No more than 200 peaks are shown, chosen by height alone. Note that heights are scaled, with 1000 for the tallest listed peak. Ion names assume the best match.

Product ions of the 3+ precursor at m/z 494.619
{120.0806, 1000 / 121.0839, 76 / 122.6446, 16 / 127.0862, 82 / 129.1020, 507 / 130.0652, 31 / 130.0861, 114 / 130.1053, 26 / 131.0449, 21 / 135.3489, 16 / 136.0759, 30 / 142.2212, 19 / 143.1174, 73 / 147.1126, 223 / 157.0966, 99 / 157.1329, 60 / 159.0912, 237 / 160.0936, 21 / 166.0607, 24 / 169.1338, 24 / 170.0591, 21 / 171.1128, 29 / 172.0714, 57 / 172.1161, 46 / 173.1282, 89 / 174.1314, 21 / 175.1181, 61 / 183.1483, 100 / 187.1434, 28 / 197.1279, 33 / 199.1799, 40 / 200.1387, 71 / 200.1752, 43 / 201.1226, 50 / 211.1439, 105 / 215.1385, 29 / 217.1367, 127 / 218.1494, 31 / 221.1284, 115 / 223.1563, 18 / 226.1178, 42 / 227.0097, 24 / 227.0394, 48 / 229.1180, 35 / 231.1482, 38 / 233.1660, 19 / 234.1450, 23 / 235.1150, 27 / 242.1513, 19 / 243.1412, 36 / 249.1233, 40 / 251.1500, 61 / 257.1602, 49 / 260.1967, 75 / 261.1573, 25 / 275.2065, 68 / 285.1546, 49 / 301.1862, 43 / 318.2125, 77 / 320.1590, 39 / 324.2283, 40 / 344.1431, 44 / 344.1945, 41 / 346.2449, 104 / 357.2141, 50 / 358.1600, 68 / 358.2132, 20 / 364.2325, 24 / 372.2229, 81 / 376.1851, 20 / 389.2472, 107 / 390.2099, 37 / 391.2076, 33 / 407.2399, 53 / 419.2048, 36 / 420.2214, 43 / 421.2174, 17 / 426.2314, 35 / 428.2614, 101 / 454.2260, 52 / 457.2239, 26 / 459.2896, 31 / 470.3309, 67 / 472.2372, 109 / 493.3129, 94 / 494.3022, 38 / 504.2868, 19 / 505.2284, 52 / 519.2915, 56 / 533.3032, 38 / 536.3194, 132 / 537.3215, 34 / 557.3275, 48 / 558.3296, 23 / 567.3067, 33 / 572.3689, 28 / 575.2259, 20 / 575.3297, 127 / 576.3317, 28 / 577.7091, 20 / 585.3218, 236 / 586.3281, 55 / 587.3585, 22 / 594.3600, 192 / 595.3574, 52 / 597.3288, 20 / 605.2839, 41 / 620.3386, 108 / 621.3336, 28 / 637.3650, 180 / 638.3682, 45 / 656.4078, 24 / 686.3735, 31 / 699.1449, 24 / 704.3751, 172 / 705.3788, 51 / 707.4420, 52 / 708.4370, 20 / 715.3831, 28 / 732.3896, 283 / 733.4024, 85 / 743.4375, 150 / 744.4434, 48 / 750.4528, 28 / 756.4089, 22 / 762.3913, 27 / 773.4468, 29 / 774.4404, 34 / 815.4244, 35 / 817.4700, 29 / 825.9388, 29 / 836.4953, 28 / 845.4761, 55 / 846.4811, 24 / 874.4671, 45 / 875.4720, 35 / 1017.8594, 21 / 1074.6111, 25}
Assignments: 147.1126 = y1+ +K; 318.2125 = y2+ +K[Carbamyl]; 389.2472 = y3+ +A; 536.3194 = y4+ +F; 637.3650 = y5+ +T; 750.4528 = y6+ +L; 357.2141 = b3+ +KVE; 472.2372 = b4+ +D; 585.3218 = b5+ +L; 732.3896 = b6+ +F; 845.4761 = b7+ +L; 129.1020 = y1-H2O+; 130.0861 = y1-NH3+; 301.1862 = y2-NH3+; 372.2229 = y3-NH3+; 519.2915 = y4-NH3+; 620.3386 = y5-NH3+; 211.1439 = b2-NH3+; 454.2260 = b4-H2O+; 567.3067 = b5-H2O+; 200.1752 = a2+; 557.3275 = a5+; 320.1590 = int(TFA); 344.1431 = int(VED); 358.1600 = int(EDL); 376.1851 = int(DLF); 390.2099 = int(FAK[Carbamyl]); 505.2284 = int(EDLF); 120.0806 = imm F; 121.0839 = imm F isotope; 130.1053 = y1-H2O+ isotope; 537.3215 = y4+ isotope; 558.3296 = a5+ isotope; 586.3281 = b5+ isotope; 638.3682 = y5+ isotope; 846.4811 = b7+ isotope
Matches: {"KVEDLFLTFAK[Carbamyl]K": 0.90}
Share of listed intensity explained: 46%
Bonds covered: 9 of 11

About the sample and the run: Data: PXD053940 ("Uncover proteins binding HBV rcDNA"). The sample was sourced from Homo sapiens. Experimental condition: strain: HepG2-NTCP-K7; material: cell extract; time: 5 min; extract: streptavidin bead pull-down, urea elution. Enzymatic digestion was performed using trypsin. Measured on Orbitrap Exploris 480 (HCD).